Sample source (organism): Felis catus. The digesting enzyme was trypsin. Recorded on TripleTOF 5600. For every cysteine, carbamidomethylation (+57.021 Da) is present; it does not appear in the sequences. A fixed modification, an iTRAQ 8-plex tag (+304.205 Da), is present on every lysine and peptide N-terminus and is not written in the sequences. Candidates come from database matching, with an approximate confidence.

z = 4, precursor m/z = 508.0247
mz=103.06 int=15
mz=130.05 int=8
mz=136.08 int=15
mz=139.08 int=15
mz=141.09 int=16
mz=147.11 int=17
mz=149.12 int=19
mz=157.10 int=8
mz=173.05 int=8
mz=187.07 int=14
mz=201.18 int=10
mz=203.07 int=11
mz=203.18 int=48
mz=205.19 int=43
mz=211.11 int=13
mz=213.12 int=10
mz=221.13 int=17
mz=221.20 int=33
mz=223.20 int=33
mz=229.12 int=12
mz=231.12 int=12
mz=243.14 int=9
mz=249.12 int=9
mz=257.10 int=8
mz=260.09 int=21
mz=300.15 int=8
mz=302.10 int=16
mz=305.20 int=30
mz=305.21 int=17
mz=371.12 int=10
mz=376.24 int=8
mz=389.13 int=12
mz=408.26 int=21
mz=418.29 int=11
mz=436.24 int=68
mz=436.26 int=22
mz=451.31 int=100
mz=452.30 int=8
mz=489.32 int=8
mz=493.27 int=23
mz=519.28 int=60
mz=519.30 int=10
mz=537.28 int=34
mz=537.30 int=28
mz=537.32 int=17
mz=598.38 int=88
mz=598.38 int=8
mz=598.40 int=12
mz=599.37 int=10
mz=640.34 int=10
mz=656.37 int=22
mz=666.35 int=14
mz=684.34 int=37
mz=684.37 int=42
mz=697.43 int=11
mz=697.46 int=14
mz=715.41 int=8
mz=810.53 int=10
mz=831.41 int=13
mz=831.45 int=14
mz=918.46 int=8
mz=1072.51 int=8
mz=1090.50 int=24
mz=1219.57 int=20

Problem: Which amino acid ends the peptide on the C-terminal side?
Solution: K (lysine).

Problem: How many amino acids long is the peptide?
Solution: Peptide length = 12 residues.

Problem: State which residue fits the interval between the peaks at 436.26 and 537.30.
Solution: Gap: 101.04 | Match: threonine (T) | Residue mass: 101.05

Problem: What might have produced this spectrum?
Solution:
- MTFFSDGELVFK: 0.99

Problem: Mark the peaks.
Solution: 305.21: whole tag; 408.26: a1; 436.26: b1; 451.31: y1; 519.30: b2-H2O; 537.30: b2; 598.38: y2; 656.37: a3; 684.37: b3; 697.46: y3; 810.53: y4; 831.45: b4; 918.46: b5; 1072.51: b7-H2O; 1090.50: b7; 1219.57: b8

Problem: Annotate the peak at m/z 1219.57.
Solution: For m/z 1219.57, the assignment is b8: the first 8 residues (MTFFSDGE), charge 1+.

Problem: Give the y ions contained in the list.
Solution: y1, y2, y3 and y4.

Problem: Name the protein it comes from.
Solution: Dynamin-type G domain-containing protein (SRL, A0ABI7WE53), residues 715 to 726.

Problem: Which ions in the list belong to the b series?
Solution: b1, b2, b3, b4, b5, b7 and b8.